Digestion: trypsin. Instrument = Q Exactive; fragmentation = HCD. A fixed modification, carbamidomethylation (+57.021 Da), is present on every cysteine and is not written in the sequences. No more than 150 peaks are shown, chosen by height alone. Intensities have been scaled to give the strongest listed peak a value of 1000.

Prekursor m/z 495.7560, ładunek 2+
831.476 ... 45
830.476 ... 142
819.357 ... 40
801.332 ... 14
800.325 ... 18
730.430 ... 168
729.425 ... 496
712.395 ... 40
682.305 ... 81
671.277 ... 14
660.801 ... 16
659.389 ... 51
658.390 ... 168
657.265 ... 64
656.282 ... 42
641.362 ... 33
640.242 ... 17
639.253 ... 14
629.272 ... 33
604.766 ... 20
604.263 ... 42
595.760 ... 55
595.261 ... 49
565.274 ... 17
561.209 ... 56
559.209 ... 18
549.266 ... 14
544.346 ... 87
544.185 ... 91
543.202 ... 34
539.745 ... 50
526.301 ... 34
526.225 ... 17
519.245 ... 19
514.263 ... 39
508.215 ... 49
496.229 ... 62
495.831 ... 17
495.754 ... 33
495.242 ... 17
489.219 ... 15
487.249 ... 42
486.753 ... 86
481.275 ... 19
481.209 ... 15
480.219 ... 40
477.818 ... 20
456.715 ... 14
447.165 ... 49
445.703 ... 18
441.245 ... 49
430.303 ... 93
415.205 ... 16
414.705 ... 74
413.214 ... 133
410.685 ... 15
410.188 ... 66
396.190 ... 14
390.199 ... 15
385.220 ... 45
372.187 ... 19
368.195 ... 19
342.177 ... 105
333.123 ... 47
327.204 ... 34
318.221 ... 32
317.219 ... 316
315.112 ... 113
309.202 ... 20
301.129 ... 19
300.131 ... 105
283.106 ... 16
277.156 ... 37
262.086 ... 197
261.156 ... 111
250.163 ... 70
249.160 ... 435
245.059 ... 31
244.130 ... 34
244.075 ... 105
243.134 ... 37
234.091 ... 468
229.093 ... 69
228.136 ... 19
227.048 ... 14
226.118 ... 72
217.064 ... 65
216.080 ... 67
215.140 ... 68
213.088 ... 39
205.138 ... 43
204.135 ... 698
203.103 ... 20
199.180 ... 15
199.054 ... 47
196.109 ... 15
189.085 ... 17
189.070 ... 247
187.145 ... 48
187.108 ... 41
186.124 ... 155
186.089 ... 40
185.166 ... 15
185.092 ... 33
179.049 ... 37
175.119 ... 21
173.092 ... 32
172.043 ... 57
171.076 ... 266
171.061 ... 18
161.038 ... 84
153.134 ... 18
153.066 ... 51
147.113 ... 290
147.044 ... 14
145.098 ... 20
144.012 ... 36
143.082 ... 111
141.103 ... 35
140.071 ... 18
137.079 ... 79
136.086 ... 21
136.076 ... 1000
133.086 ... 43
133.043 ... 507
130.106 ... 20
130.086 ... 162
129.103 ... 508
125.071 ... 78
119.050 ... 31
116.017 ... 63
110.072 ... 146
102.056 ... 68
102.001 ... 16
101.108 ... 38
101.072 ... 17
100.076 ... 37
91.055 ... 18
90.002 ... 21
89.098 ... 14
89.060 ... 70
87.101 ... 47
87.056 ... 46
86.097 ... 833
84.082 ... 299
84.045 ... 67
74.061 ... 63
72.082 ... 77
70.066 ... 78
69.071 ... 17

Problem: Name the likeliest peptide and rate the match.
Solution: CTANNLLGK, probability 0.99

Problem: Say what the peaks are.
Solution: 74.061 = Imm-T; 84.082 = Imm-K-NH3; 86.097 = Imm-L/I; 87.056 = Imm-N; 87.101 = Imm-L/I M+1; 101.108 = Imm-K; 129.103 = y1-H2O; 130.086 = y1-NH3; 130.106 = y1-H2O M+1; 133.043 = a1; 145.098 = internal TA-CO; 147.113 = y1; 173.092 = internal TA; 186.089 = internal AN; 186.124 = y2-H2O; 187.108 = y2-NH3; 204.135 = y2; 205.138 = y2 M+1; 228.136 = internal NL; 229.093 = internal NN; 234.091 = a2; 244.075 = b2-H2O; 262.086 = b2; 300.131 = internal ANN; 315.112 = b3-H2O; 317.219 = y3; 318.221 = y3 M+1; 333.123 = b3; 342.177 = internal NNL; 413.214 = internal ANNL; 430.303 = y4; 447.165 = b4; 486.753 = precursor-H2O 2+; 495.754 = precursor 2+; 543.202 = b5-H2O; 544.185 = b5-NH3; 544.346 = y5; 561.209 = b5; 641.362 = y6-NH3; 656.282 = b6-H2O; 657.265 = b6-NH3; 658.390 = y6; 659.389 = y6 M+1; 712.395 = y7-NH3; 729.425 = y7; 730.430 = y7 M+1; 830.476 = y8; 831.476 = y8 M+1

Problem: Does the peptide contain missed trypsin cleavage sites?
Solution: None.